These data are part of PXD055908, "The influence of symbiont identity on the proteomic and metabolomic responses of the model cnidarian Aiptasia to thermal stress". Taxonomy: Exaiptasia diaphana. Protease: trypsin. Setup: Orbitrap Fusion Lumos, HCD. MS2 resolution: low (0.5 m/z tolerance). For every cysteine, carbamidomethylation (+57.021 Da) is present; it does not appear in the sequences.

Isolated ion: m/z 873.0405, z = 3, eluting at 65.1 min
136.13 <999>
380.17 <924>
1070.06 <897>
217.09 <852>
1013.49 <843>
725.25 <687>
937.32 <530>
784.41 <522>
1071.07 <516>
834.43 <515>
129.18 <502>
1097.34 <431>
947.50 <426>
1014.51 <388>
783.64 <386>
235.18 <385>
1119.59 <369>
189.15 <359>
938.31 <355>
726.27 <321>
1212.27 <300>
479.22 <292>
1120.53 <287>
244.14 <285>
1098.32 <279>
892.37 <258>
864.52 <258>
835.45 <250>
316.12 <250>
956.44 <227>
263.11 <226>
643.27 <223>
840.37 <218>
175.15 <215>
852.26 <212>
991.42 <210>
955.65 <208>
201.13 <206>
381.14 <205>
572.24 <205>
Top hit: SEYVIDQDTPEKDCPDGFWCR
Confidence: 0.99
Matched intensity: 64% | Observed mass: 2616.100 Da | Residues whose order the peaks leave open: S1-E2, Q7-D8, P10-K12, G17-C20
What each peak is: 136.13 imm(Y), 380.17 b3, 1070.06 y17^2, 217.09 b2, 1013.49 y16^2, 725.25 y5, 937.32 y7, 834.43 y13^2, 1097.34 y8, 783.64 y12^2, 1119.59 y18^2, 189.15 a2, 938.31 y7 13C, 726.27 y5 13C, 1212.27 y9, 479.22 b4, 1098.32 y8 13C, 840.37 y6, 175.15 y1, 955.65 y15^2, 381.14 b3 13C